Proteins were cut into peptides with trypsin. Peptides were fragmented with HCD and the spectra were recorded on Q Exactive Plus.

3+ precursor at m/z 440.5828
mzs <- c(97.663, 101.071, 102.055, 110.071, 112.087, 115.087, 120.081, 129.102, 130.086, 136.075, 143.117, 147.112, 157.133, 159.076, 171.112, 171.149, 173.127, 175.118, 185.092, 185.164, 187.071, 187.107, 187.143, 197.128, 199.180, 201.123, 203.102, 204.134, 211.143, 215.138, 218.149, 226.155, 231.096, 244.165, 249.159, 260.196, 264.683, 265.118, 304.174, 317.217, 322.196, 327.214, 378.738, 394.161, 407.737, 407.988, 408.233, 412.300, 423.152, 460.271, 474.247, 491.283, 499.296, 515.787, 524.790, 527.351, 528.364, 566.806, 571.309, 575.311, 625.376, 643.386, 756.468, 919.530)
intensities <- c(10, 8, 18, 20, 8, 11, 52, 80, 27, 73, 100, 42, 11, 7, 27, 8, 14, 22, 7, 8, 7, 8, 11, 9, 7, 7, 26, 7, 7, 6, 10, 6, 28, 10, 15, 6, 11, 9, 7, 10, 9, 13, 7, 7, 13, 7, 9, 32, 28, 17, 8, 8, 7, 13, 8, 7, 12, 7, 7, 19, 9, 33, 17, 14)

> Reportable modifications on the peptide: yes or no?
The answer is no.

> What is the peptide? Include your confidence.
{"GLTEYLDRKPK": "99%"}

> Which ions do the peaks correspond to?
102.055 -> imm. E, 112.087 -> imm. R-NH3, 129.102 -> y1-H2O, 130.086 -> y1-NH3, 136.075 -> imm. Y, 143.117 -> a2, 147.112 -> y1, 171.112 -> b2, 187.143 -> internal LT-CO, 197.128 -> internal LT-H2O, 203.102 -> internal TE-CO, 215.138 -> internal LT, 226.155 -> y2-H2O, 231.096 -> internal TE, 244.165 -> y2, 264.683 -> y4 2+, 322.196 -> y5 2+, 378.738 -> y6 2+, 394.161 -> internal TEY, 460.271 -> y7 2+, 515.787 -> y8-H2O 2+, 524.790 -> y8 2+, 528.364 -> y4, 566.806 -> y9-NH3 2+, 575.311 -> y9 2+, 625.376 -> y5-H2O, 643.386 -> y5, 756.468 -> y6, 919.530 -> y7

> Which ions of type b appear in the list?
b2.

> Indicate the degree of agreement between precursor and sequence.
The calculated value is m/z 440.5821, and the resulting error is +1.6 ppm.

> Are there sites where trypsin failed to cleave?
1 skipped, after R8.